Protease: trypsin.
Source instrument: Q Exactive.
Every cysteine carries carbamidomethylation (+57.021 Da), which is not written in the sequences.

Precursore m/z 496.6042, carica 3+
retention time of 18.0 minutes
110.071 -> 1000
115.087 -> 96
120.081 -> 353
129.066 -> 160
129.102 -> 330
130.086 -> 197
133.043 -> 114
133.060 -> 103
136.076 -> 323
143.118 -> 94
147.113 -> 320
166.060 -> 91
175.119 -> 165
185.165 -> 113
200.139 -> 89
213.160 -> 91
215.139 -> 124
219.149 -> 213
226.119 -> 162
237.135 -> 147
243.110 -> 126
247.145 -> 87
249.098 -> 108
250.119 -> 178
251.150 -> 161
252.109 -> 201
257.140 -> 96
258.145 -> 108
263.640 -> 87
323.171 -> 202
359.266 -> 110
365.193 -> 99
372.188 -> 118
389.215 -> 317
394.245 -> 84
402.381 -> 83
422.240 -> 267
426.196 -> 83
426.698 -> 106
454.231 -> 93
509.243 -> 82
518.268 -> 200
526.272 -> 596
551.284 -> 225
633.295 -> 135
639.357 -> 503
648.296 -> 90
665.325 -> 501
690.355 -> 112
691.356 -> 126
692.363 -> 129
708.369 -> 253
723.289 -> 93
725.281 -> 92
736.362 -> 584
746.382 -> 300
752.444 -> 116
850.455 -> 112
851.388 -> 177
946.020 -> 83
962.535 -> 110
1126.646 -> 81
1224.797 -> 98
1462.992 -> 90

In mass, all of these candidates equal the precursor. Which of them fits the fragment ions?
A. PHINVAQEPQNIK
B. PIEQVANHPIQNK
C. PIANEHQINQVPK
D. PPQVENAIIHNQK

D (PPQVENAIIHNQK).

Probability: 99%
Assigned peaks:
110.071 → imm(H)
526.272 → y4
736.362 → b7
639.357 → y5
665.325 → b6
129.102 → y1-H2O
147.113 → y1
389.215 → y3
422.240 → b4
708.369 → a7
551.284 → b5
323.171 → b3
252.109 → int(HN)
130.086 → y1-NH3
226.119 → int(PQ)
251.150 → int(IH)
243.110 → int(NQ)
372.188 → y3-NH3
752.444 → y6
962.535 → b9
258.145 → y2-NH3
365.193 → int(IHN)
454.231 → int(PQVE)
648.296 → b6-NH3
263.640 → y4^2
394.245 → a4
509.243 → y4-NH3